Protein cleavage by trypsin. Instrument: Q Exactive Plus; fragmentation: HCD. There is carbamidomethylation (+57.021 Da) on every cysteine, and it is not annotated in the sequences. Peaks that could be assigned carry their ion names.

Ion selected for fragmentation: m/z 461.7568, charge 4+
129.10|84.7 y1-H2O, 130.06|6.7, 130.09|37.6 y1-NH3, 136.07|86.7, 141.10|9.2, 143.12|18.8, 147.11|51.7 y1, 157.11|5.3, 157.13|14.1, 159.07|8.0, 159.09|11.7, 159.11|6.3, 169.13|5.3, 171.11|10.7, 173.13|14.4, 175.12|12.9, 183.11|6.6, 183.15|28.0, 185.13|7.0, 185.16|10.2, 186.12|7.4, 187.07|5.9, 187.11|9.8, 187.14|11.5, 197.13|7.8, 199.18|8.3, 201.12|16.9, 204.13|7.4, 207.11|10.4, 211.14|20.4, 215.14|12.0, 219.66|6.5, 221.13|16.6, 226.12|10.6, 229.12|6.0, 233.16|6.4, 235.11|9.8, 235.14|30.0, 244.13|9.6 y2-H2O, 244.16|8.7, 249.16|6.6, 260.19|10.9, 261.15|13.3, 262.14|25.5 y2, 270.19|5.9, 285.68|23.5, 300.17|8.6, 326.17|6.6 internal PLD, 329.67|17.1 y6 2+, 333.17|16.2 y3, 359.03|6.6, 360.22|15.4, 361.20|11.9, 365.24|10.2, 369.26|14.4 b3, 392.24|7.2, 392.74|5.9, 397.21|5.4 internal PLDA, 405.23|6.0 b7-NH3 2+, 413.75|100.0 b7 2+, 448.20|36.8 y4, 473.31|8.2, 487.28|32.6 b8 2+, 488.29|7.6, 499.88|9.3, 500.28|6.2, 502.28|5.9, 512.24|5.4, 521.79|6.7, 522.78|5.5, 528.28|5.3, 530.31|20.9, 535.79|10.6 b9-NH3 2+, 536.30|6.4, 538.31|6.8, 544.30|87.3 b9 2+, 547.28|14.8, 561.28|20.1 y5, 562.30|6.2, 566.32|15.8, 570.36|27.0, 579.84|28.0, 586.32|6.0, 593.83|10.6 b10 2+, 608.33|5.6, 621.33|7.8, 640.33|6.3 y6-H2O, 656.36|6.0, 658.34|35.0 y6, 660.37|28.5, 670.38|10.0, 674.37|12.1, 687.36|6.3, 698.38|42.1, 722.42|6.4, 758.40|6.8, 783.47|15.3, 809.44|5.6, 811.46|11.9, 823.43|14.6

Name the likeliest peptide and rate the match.
* RVLVRSDFNVPLDADK [99%]

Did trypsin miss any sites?
Uncut after R1 and R5; total 2.